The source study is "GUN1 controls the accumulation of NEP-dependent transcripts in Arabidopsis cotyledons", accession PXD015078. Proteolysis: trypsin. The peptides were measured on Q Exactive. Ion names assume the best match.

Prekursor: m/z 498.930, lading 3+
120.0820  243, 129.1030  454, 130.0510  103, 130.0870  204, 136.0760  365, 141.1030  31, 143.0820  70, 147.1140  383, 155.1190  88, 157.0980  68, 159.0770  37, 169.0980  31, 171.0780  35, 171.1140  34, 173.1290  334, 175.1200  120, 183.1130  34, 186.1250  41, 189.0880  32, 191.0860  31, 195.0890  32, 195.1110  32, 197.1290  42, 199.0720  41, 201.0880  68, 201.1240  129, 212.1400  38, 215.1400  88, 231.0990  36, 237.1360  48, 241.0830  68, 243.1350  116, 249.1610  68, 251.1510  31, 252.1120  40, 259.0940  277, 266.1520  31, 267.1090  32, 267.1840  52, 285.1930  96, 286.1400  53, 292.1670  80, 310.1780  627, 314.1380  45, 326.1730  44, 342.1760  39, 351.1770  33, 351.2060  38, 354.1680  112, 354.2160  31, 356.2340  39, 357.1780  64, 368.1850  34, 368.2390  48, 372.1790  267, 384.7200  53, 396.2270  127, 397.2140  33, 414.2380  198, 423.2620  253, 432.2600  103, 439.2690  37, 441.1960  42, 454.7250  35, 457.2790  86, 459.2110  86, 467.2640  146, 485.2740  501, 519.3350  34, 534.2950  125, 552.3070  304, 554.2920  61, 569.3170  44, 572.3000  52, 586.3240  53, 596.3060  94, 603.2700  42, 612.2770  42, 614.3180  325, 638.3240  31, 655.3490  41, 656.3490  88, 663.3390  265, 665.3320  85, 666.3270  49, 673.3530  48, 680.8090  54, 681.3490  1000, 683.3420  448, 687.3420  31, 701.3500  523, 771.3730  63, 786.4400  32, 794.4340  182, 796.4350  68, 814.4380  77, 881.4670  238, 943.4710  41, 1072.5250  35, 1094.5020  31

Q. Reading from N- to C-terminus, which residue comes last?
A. Lysine [K].

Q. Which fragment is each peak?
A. 129.1030 is y1-H2O, 130.0870 is y1-NH3, 136.0760 is immonium Y, 147.1140 is y1, 157.0980 is int GV, 169.0980 is b2-NH3, 173.1290 is int SI-CO, 183.1130 is int SI-H2O, 186.1250 is b2, 201.0880 is int EA, 201.1240 is int SI, 215.1400 is int IE-CO, 231.0990 is int EE-CO, 241.0830 is int EE-H2O, 243.1350 is int IE, 259.0940 is int EE, 267.1840 is b3-H2O, 285.1930 is b3, 286.1400 is int GVE, 292.1670 is y2-H2O, 310.1780 is y2, 342.1760 is b7-H2O^2, 351.1770 is b7^2, 354.1680 is int IEE-H2O, 357.1780 is int GVEA, 372.1790 is int IEE, 396.2270 is b4-H2O, 397.2140 is b4-NH3, 414.2380 is b4, 423.2620 is y3, 457.2790 is a5, 459.2110 is int ESIE, 467.2640 is b5-H2O, 485.2740 is b5, 534.2950 is y4-H2O, 552.3070 is y4, 586.3240 is a6, 596.3060 is b6-H2O, 614.3180 is b6, 663.3390 is y5-H2O, 666.3270 is b12-NH3^2, 673.3530 is a7, 681.3490 is y5, 683.3420 is b7-H2O, 701.3500 is b7, 786.4400 is a8, 794.4340 is y6, 814.4380 is b8, 881.4670 is y7, 943.4710 is b9, 1072.5250 is b10

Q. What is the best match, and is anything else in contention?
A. KGVEAESIEELYK (confidence 0.99)

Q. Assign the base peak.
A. The ion observed at m/z 681.3490 is y5. It represents the last 5 residues (EELYK), charge 1+.

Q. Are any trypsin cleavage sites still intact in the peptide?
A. 1; cleavage was missed after K1.

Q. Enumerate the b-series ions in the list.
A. b2, b3, b4, b5, b6, b7, b8, b9 and b10.